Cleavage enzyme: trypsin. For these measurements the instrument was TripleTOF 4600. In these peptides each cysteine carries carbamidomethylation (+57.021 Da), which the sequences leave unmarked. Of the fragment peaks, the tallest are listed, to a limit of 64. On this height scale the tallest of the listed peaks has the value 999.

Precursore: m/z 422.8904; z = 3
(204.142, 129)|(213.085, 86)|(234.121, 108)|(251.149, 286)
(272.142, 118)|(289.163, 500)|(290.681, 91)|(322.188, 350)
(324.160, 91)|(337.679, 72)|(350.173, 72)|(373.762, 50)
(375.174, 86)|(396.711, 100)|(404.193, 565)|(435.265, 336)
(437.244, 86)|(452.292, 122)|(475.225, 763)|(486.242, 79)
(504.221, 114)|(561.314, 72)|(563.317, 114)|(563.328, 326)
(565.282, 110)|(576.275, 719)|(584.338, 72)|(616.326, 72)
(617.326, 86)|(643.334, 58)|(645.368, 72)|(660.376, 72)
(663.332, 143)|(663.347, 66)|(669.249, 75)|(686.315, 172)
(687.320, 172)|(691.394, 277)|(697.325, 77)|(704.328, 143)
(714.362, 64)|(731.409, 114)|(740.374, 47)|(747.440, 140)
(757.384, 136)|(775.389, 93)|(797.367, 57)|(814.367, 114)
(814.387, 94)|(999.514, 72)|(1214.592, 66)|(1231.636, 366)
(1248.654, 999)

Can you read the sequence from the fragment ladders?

Neutral precursor mass: 1265.649 Da, from m/z 422.8904 at charge 3+.

y ions read from the C-terminal end; the starting point is water plus a proton (19.018):
y2 289.163: +270.145 = a gap, perhaps N + R
y3 404.193: +115.030 = D
y4 475.225: +71.032 = A
y5 576.275: +101.050 = T
y6 704.328: +128.053 = Q
Subtract the last y ion from the whole peptide (MH+): 562.33 = an unread stretch

We read the b series from the N-terminus, starting from a proton (1.007):
b2 251.149: +250.142 = a gap, perhaps H + L/I
b3 322.188: +71.039 = A
b4 435.265: +113.077 = L/I
b5 563.328: +128.063 = Q
b6 691.394: +128.066 = Q

From these steps alone: <250.142>ALQQTAD<270.145>. L = Leu or Ile.

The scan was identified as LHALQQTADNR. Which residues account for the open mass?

The gap of 250.142 is LH, calculated 250.143.
The gap of 270.145 is NR, calculated 270.144.
Peptide mass: 1265.648 Da (calculated).

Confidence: confident
Explained peaks: 251.15 (b2), 289.16 (y2), 322.19 (b3), 337.68 (b6-NH3^2), 404.19 (y3), 435.27 (b4), 475.23 (y4), 563.33 (b5), 576.28 (y5), 686.32 (y6-H2O), 691.39 (b6), 704.33 (y6), 814.39 (y7-H2O)